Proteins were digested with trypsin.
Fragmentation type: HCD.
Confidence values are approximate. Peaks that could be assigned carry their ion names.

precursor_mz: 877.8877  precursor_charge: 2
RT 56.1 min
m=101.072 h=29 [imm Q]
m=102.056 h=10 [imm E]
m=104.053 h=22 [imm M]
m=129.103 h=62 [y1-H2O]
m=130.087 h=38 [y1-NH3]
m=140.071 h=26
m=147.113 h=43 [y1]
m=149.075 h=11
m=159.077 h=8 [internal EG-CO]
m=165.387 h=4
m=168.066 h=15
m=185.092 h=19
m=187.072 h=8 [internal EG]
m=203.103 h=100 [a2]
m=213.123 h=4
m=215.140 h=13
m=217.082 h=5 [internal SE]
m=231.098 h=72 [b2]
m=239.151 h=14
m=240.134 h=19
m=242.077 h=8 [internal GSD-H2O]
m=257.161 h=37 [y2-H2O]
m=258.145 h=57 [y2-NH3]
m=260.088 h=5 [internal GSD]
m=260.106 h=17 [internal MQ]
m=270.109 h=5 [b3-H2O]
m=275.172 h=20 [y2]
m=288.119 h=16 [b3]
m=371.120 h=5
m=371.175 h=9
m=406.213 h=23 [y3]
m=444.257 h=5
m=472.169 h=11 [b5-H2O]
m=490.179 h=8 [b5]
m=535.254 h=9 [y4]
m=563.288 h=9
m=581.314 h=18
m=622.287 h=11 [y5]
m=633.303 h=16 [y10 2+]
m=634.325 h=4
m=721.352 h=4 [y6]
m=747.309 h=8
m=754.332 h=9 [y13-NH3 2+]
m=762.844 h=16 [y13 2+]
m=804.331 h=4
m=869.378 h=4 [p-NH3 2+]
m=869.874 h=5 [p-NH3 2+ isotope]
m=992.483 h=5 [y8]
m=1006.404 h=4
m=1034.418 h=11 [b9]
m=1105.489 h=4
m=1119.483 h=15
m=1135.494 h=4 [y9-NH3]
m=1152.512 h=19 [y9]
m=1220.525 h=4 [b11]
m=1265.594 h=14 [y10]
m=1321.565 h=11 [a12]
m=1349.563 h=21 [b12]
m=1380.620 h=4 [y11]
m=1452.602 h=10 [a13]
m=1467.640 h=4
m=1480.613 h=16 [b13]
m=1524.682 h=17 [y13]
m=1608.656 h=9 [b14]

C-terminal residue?
Lysine [K].

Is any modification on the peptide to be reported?
Yes, the peptide carries carbamidomethylation on C7.

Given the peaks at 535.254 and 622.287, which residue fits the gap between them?
The two peaks differ by 87.033; this matches serine (S), residue mass 87.032.

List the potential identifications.
TEGSDLC(cam)DRVSEMQK
Reliability: confident

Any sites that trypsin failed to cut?
1 left uncut: after R9.

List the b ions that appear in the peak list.
b2, b3, b5, b9, b11, b12, b13 and b14.

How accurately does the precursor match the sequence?
Theoretical m/z 877.8878; mass error -0.1 ppm.

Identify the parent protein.
Dolichyl-diphosphooligosaccharide--protein glycosyltransferase subunit 1 (Rpn1, Q91YQ5), residues 540 to 554.